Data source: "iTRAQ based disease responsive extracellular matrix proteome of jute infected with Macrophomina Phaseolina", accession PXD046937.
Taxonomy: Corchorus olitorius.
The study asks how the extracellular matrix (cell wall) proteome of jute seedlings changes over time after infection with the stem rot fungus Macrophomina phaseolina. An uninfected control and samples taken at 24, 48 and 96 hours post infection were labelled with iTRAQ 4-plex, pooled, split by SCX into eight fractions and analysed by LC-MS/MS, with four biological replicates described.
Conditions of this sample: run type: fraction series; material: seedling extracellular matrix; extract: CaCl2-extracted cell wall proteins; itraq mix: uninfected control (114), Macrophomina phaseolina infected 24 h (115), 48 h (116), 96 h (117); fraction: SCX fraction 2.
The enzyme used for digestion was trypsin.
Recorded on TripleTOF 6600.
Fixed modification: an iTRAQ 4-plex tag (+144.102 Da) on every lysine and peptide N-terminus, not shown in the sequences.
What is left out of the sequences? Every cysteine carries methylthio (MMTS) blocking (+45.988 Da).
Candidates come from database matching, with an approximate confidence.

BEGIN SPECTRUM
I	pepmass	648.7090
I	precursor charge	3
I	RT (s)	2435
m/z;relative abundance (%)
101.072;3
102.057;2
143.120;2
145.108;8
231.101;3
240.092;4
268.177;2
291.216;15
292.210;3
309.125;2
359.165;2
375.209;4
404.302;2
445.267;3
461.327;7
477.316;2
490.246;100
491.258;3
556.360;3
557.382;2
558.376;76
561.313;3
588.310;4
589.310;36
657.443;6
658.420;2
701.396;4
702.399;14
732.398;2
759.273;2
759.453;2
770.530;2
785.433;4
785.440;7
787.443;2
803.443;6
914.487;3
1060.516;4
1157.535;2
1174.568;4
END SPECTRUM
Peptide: MVDVLTEQNIVPGIK
How sure: 0.99
Other candidates: none
PTMs: only the fixed ones
Precursor error: +2.4 ppm
Intensity explained: 82%
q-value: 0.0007
Protein's organism: Corchorus olitorius
Precursor neutral mass: 1943.105 Da
Stretches of unproven order: M1-V2, E7-N9
What each peak is: y(1) (291.216), y(2) (404.302), y(3) (461.327), y(4) (558.376), y(5) (657.443), y(6) (770.530), y(13)++ (785.440), b(3) (490.246), b(4) (589.310), b(5) (702.399), b(6) (803.443), b(9) (1174.568), b(6)-H2O (785.433), b(7)-H2O (914.487), imm(Q) (101.072), intact tag (145.108)